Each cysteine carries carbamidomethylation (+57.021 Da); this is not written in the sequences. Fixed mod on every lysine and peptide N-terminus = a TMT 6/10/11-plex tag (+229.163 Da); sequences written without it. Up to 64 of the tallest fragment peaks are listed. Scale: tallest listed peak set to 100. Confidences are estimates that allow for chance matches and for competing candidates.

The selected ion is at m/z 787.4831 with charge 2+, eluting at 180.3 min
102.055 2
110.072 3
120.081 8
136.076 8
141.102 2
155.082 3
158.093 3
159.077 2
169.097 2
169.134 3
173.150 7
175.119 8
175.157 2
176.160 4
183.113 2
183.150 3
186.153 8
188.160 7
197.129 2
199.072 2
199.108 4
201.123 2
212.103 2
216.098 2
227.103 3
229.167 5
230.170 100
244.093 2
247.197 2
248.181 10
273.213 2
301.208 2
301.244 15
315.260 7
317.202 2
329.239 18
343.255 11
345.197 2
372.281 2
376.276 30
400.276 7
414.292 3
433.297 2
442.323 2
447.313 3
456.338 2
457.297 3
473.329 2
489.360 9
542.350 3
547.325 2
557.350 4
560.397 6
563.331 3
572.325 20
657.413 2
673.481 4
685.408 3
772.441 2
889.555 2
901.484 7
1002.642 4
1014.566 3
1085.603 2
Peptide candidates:
- VAGDLSELALK (firm)
Elemental formula: C65[13C]8H126N14[15N]2O21; Calculated monoisotopic mass: 1572.9493 Da; Precursor mass error: +1.5 ppm; Share of listed intensity explained: 61%; Backbone bonds with an ion: 10 of 10; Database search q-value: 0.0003; Source protein: Uncharacterized protein (EHUX00137_LOCUS15167, A0A7S3WA64); Species: Emiliania huxleyi; Observed mass: 1572.952 Da
Fragment matches:
102.055 → immonium E
230.170 → tag ion
244.093 → internal-AGD
301.244 → a(1)
329.239 → b(1)
372.281 → a(2)
376.276 → y(1)
400.276 → b(2)
457.297 → b(3)
489.360 → y(2)
560.397 → y(3)
572.325 → b(4)
657.413 → a(5)
673.481 → y(4)
685.408 → b(5)
772.441 → b(6)
889.555 → y(6)
901.484 → b(7)
1002.642 → y(7)
1014.566 → b(8)
1085.603 → b(9)

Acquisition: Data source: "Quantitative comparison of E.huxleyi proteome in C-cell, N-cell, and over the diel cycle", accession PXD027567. The sample is from Emiliania huxleyi. The digestion used trypsin. Measured on Q Exactive HF (HCD).